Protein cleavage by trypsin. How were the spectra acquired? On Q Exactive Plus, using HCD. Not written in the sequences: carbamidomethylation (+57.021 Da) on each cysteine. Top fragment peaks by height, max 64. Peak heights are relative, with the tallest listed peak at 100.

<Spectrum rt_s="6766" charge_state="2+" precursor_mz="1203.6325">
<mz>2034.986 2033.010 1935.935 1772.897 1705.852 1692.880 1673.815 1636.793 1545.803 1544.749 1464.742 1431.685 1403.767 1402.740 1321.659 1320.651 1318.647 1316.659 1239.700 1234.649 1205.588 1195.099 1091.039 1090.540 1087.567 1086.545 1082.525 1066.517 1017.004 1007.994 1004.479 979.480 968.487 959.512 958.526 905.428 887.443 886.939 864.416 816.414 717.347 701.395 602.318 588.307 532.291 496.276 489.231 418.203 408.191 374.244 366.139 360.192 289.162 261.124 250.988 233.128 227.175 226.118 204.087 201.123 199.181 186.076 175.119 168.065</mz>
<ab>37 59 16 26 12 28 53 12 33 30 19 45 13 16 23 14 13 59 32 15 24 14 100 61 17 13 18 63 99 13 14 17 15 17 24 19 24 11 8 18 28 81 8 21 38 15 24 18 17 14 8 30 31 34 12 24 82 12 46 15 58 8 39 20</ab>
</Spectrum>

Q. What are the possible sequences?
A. LIFPYVELDLHSYDLGIENR
Confidence: secure

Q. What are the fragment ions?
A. 175.119 (y1); 289.162 (y2); 418.203 (y3); 588.307 (y5); 701.395 (y6); 816.414 (y7); 979.480 (y8); 1066.517 (y9); 1316.659 (y11); 1431.685 (y12); 1544.749 (y13); 1673.815 (y14); 1772.897 (y15); 886.939 (y15^2); 1935.935 (y16); 968.487 (y16^2); 2033.010 (y17); 1017.004 (y17^2); 1090.540 (y18^2); 227.175 (b2); 374.244 (b3); 1705.852 (b14); 1007.994 (y17-H2O^2); 199.181 (a2); 1195.099 (parent-NH3^2); 233.128 (int. PY-CO); 261.124 (int. PY); 360.192 (int. PYV); 408.191 (int. FPY); 489.231 (int. PYVE); 602.318 (int. PYVEL); 717.347 (int. PYVELD); 887.443 (y15^2 iso1); 1091.039 (y18^2 iso1)

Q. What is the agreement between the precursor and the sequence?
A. The calculated m/z is 1203.6206, so the error is +9.9 ppm.